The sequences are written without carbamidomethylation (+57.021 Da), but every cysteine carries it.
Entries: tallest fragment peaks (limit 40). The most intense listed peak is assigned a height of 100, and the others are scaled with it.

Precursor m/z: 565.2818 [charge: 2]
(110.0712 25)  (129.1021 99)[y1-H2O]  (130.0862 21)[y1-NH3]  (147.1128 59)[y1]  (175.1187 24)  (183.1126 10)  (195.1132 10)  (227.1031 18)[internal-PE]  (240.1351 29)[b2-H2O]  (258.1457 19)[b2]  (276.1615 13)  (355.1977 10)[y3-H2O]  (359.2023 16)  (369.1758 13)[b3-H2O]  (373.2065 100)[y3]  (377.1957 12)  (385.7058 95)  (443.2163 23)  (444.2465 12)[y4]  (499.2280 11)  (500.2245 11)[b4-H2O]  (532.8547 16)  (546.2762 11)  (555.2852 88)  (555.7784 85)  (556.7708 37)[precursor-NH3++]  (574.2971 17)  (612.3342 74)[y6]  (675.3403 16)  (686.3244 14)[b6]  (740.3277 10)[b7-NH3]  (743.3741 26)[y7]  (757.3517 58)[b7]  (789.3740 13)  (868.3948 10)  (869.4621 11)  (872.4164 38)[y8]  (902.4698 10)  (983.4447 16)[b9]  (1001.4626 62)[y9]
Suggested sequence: KEEMPAAPEK
How sure: 99%
Next best: none close
Modifications: none
Elemental formula: C48H80N12O17S
Cleavages seen: 7 of 9
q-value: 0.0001
Protein's organism: Mus musculus
Measured neutral mass: 1128.549 Da

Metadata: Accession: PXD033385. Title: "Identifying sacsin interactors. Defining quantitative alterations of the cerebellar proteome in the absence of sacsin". The study's record names Homo sapiens and Mus musculus. Sample conditions: strain: C57BL/6; material: cerebellum; genotype: Sacs knockout; extract: whole tissue lysate (8 M urea); method: Orbitrap Exploris 480. Digest: trypsin. Method used for fragmentation: HCD.